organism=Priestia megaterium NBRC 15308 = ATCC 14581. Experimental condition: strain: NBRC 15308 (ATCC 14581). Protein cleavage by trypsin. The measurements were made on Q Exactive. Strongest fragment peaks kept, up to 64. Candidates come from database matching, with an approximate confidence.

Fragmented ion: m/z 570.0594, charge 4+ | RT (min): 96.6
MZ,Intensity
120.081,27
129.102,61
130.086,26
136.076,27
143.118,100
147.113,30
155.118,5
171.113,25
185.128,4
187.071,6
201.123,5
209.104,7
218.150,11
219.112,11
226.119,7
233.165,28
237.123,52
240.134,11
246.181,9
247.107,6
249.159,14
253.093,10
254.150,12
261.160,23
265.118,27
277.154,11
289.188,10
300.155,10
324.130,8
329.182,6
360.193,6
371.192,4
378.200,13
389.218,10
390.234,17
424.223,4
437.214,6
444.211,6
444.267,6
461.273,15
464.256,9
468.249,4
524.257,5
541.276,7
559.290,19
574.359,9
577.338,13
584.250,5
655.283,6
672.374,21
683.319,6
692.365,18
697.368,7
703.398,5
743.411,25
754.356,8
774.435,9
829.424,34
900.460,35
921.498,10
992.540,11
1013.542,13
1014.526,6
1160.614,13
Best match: KMLADLAVADEKAFAELATAAK
Match probability: 99%
PTMs: none
Formula: C101H169N25O32S
Precursor error: -0.1 ppm
Bonds covered: 14 of 21
Protein's organism: Priestia megaterium
Measured neutral mass: 2276.208 Da
Marked peaks: immonium F at 120.08, y1-H2O at 129.10, y1-NH3 at 130.09, y1 at 147.11, y2-NH3 at 201.12, y2 at 218.15, y3 at 289.19, int LAD at 300.16, int EKA at 329.18, int ADLA at 371.19, y4 at 390.23, int ADEK at 444.21, b4 at 444.27, y5 at 461.27, b5-H2O at 541.28, b5 at 559.29, y6 at 574.36, b6 at 672.37, y7 at 703.40, b7 at 743.41, y8 at 774.44, b17-NH3++ at 900.46, y9 at 921.50, y10 at 992.54